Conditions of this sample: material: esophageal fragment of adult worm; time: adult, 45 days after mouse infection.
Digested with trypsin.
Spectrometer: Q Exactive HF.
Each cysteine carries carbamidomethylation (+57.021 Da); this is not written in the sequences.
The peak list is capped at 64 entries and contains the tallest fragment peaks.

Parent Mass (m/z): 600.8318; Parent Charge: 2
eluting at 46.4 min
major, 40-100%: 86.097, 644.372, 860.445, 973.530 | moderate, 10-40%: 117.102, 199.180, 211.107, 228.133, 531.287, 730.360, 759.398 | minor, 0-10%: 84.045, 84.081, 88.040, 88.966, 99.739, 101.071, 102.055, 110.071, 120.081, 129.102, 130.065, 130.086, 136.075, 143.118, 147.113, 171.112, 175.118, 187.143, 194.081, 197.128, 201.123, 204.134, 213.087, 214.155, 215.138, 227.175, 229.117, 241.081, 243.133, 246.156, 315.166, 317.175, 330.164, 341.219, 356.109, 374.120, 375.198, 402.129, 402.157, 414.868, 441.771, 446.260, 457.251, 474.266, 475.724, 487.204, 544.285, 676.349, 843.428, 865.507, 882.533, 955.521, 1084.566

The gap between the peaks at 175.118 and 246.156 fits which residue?
Measured gap 71.038 versus residue mass 71.037: a match to alanine (A).

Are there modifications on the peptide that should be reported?
No modifications to list.

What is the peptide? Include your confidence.
1. VQITDIGVEAR 99%

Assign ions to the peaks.
y9 (973.530), y8 (860.445), y6 (644.372), imm. L/I (86.097), b2 (228.133), y7 (759.398), y5 (531.287), b2-NH3 (211.107), y2 (246.156), y10-NH3 (1084.566), y1 (175.118), int. IT (215.138), int. DI-CO (201.123), imm. E-H2O (84.045), int. IG (171.112), imm. Q (101.071), b3 (341.219), int. IG-CO (143.118), int. IT-H2O (197.128), y3 (375.198), y4 (474.266), int. ITD (330.164), int. DI (229.117), imm. D (88.040), int. IT-CO (187.143), imm. E (102.055)

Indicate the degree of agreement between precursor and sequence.
From the calculated m/z, 600.8328, an error of -1.6 ppm follows.

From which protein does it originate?
Desmoplakin SH3 domain-containing protein (A0A5K4F4W9), residues 826 to 836.

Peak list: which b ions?
b2 and b3.